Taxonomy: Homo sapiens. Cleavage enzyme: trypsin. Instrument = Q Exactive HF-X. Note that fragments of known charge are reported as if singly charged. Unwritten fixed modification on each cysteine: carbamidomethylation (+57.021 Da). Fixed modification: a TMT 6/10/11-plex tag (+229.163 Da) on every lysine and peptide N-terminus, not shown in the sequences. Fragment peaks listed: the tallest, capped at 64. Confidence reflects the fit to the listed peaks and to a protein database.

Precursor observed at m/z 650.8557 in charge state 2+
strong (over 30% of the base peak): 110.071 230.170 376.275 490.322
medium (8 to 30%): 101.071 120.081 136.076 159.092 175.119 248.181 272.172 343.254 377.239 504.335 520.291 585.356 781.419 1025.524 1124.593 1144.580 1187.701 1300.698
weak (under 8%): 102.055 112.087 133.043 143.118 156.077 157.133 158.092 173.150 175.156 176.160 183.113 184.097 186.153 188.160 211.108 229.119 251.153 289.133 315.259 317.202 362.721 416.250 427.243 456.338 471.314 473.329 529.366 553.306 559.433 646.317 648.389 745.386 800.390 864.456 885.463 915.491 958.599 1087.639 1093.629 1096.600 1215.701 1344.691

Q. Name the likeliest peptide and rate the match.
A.
  WHIDTIMR	fairly high, 95%

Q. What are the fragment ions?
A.
y(1)	175.119
y(4)	520.291
y(7)	885.463
b(1)	416.250
b(2)	553.306
b(4)	781.419
y(1)-NH3	158.092
y(2)-NH3	289.133
b(5)-H2O	864.456
prec	1300.698
imm. H	110.071
imm. R-NH3	112.087
imm. W	159.092
tag ion	230.170